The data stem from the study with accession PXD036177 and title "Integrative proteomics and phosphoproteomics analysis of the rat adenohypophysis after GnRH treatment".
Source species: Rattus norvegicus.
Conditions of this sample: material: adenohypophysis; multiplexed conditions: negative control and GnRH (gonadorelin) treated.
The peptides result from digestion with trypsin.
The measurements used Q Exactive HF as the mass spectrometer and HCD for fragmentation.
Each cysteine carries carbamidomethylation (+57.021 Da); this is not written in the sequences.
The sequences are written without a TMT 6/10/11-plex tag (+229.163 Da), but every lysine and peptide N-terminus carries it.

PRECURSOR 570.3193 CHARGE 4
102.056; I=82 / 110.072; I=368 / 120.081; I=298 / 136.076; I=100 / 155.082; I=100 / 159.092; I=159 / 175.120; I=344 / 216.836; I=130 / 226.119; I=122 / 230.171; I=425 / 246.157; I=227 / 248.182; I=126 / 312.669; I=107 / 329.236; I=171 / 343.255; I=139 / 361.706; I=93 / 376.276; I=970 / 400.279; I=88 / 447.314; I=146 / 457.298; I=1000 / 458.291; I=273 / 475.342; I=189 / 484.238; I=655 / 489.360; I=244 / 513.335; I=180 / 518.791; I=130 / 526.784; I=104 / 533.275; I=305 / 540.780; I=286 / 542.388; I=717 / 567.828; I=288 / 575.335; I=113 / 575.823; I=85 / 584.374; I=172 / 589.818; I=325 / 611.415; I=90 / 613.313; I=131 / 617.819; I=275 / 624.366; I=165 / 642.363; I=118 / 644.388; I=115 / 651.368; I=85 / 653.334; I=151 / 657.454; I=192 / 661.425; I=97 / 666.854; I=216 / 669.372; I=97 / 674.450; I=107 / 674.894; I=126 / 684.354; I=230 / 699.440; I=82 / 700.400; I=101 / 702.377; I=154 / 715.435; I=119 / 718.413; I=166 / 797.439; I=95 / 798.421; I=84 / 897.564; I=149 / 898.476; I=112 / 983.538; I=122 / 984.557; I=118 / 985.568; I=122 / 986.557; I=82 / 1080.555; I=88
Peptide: DGPNALTPPPTTPEWVK - 99%
PTMs: only the fixed ones
Theoretical neutral mass: 2277.2411 Da
Precursor mass error: +3.1 ppm
Matched intensity: 21%
Backbone bonds with an ion: 8 of 16
Observed mass: 2277.248 Da
Residues the ladder does not order: D1-N4, P9-E14
Fragment matches: y1+ 376.276; tag ion 230.171; b5+ 684.354; y2+ 475.342; immonium W 159.092; b4+ 613.313; y9++ 642.363; y3-NH3+ 644.388; b7+ 898.476; y3+ 661.425; b6+ 797.439; immonium E 102.056